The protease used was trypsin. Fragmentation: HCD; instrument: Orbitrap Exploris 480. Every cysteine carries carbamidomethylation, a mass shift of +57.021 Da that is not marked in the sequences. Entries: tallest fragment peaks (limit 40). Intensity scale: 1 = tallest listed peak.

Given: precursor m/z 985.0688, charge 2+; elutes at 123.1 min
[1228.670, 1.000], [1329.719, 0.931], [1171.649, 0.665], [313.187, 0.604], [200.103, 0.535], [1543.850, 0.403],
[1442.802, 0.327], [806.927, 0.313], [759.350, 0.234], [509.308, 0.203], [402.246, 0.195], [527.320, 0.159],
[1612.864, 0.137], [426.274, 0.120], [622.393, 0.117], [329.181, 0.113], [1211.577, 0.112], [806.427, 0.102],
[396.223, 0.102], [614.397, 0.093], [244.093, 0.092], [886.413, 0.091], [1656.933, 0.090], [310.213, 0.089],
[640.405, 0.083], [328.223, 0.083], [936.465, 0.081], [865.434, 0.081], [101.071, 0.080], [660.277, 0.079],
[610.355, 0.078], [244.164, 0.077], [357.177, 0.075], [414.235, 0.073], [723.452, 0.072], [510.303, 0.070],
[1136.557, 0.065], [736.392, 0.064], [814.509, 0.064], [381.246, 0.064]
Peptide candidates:
  AQLLTLTGPEMTVLVGGLR | 90%
PTMs: none
Formula: C87H153N23O26S
Theoretical neutral mass: 1968.1078 Da
Matched intensity: 73%
Bonds covered: 10 of 18
Ions assigned: 402.25 [y4], 614.40 [y6 +LV], 814.51 [y8 +TV], 1171.65 [y11 +PEM], 1228.67 [y12 +G], 1329.72 [y13 +T], 1442.80 [y14 +L], 1543.85 [y15 +T], 1656.93 [y16 +L], 200.10 [b2 +AQ], 313.19 [b3 +L], 426.27 [b4 +L], 527.32 [b5 +T], 640.41 [b6 +L], 509.31 [b5-H2O], 622.39 [b6-H2O], 310.21 [internal LLT-H2O], 328.22 [internal LLT], 101.07 [Imm-Q]
Another precursor seems to contribute: DLGASSEVPVEPALEEAAEG, charge 2, m/z 985.46; its peaks: 357.18 [b4], 759.35 [b8], 886.41 [y9], 1211.58 [y12]